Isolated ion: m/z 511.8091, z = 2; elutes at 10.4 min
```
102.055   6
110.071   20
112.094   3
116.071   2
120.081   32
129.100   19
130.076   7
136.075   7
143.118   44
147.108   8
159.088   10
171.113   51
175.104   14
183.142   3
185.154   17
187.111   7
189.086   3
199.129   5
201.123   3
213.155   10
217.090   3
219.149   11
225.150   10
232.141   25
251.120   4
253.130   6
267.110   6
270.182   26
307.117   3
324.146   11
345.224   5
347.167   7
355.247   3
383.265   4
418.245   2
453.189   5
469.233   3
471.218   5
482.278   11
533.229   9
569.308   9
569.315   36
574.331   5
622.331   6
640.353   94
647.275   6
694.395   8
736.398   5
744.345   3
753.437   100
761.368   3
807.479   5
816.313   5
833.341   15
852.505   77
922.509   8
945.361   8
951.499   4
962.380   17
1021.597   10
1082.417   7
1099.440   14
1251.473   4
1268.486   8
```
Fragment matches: 232.14 (y2 +GR) | 345.22 (y3 +L) | 482.28 (y4 +H) | 569.32 (y5 +S) | 640.35 (y6 +A) | 753.44 (y7 +L) | 852.51 (y8 +V) | 171.11 (b2 +AV) | 270.18 (b3 +V) | 383.27 (b4 +L) | 418.25 (y8-NH3 2+) | 143.12 (a2) | 110.07 (immonium H)
Proposed peptides: {"AVVLASHLGR": "probable, 90%"}
Calculated mass: 1021.6033 Da
Precursor error: +0.4 ppm
Intensity explained: 56%
Order not fixed by the main ion series: A1-V2, G9-R10
Further peaks fit a co-eluting peptide: VFWHEGENGEDGR [z=3] - 347.17 (y3) | 533.23 (y5) | 647.28 (y6) | 833.34 (y8) | 962.38 (y9) | 1099.44 (y10)

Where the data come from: The sample was digested using trypsin.